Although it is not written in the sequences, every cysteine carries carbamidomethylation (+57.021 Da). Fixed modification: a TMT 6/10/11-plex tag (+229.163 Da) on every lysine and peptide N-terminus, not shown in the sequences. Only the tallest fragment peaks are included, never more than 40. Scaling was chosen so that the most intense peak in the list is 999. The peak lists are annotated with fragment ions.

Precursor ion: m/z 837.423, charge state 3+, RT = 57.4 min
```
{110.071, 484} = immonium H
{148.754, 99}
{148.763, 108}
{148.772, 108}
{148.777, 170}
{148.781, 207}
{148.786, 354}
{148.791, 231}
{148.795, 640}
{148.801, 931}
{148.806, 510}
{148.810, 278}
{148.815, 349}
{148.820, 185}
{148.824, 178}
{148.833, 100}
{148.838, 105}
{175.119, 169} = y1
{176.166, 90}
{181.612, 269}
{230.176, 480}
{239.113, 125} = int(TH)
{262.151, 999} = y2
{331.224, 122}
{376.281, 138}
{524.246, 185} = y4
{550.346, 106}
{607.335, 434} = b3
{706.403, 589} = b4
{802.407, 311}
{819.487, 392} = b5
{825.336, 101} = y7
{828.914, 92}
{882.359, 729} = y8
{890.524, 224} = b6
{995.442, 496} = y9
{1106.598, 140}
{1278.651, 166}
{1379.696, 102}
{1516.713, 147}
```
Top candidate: TFEVLATNGDTHLGGEDFDSR
Match confidence: probable
Chemical formula: C105[13C]4H165N28[15N]O39
Intensity explained: 42%
Backbone bonds with an ion: 10 of 20
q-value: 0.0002
From protein: Chaperone protein DnaK (dnaK, P0A6Z0)
Protein positions: 215-235
Observed mass: 2509.247 Da
Stretches of unproven order: T1-E3, T7-H12, G15-D17, F18-D19

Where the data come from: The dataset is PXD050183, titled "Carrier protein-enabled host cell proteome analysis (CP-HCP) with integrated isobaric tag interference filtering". The material is from Escherichia coli. Sample details: strain: DH5-alpha; material: cell lysate digest; medium: LB broth. The peptides come from proteins digested with trypsin. Mass spectrometer: Orbitrap Fusion. Fragmentation method: HCD.